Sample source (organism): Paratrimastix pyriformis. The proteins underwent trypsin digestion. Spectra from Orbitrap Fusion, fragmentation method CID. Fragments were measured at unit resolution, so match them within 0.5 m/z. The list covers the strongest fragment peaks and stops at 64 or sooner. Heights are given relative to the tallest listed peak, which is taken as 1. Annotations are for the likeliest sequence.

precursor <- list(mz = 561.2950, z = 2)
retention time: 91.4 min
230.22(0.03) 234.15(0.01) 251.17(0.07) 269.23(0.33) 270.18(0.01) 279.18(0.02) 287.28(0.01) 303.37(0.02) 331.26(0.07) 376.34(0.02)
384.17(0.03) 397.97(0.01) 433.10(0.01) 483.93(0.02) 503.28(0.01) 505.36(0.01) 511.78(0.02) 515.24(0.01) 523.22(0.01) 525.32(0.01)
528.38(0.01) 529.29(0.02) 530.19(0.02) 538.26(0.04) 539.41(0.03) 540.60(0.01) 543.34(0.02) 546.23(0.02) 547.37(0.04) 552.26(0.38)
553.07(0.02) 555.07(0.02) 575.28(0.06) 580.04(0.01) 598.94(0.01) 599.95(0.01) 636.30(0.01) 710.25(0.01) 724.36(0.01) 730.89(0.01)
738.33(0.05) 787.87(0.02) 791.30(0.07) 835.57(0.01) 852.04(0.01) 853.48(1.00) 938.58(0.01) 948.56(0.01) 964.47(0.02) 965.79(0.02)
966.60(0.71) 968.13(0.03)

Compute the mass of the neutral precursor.
The m/z less the proton mass (1.00728), all multiplied by 2, is 1120.575 Da.

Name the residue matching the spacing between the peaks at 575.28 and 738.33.
The gap equals 163.05 and corresponds to tyrosine (Y), which has a residue mass of 163.06.

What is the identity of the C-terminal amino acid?
H, histidine.

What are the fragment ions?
[(269.23, "y2 +LH"), (384.17, "y3 +D"), (791.30, "y6 +PFY"), (331.26, "b1 +[+229.1629]-T"), (575.28, "b3 +PF"), (738.33, "b4 +Y"), (853.48, "b5 +D"), (966.60, "b6 +L"), (251.17, "y2-H2O"), (529.29, "y4-H2O"), (552.26, "precursor-H2O 2+")]

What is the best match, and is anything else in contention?
- [+229.1629]-TPFYDLH, probability 0.99

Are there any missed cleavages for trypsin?
Missed sites: 0.

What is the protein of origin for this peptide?
Aminomethyltransferase (PAPYR_11848, A0ABQ8U2Y0), residues 75 to 81; number of other genes with the same peptide: 1.

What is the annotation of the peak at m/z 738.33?
m/z 738.33: b4, the first 4 residues (TPFY), charge 1+.

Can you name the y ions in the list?
y2, y3 and y6.